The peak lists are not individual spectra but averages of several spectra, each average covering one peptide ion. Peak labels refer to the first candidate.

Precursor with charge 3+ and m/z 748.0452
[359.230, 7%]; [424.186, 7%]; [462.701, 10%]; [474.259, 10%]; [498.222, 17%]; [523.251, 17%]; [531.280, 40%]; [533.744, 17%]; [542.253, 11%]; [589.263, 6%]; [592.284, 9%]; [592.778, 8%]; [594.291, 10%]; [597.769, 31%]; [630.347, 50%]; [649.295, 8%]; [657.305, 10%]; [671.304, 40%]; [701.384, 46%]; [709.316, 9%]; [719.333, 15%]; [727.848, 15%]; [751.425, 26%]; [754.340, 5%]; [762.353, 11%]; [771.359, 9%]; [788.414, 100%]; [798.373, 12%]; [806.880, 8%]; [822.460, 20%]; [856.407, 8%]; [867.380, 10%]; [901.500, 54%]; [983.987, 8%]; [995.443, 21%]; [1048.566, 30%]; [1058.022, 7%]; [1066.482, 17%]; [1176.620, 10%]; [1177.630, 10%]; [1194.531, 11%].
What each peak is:
* 788.414 = y8
* 901.500 = y9
* 630.347 = y6
* 701.384 = y7
* 531.280 = y5
* 671.304 = b14++
* 597.769 = b13++
* 1048.566 = y10
* 995.443 = b11
* 498.222 = b11++
* 523.251 = b5
* 1066.482 = b12
* 533.744 = b12++
* 727.848 = b15++
* 719.333 = b15-NH3++
* 798.373 = b17-NH3++
* 762.353 = b16-H2O++
* 1194.531 = b13
* 1177.630 = y11 13C
* 1176.620 = y11
* 462.701 = b10++
* 867.380 = b9
* 474.259 = y4
* 594.291 = b6
* 771.359 = b16++
* 709.316 = b7
* 856.407 = b18++
* 806.880 = b17++
* 424.186 = b4
* 359.230 = y3
* 589.263 = b13-NH3++
Possible peptides:
1) TNHAVADGTGAAQFLSAVGDLAR (confidence 99%)
Formula: C95H152N30O33
Intensity explained: 85%

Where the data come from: Sample origin: Zea mays. Which fragmentation method? CID.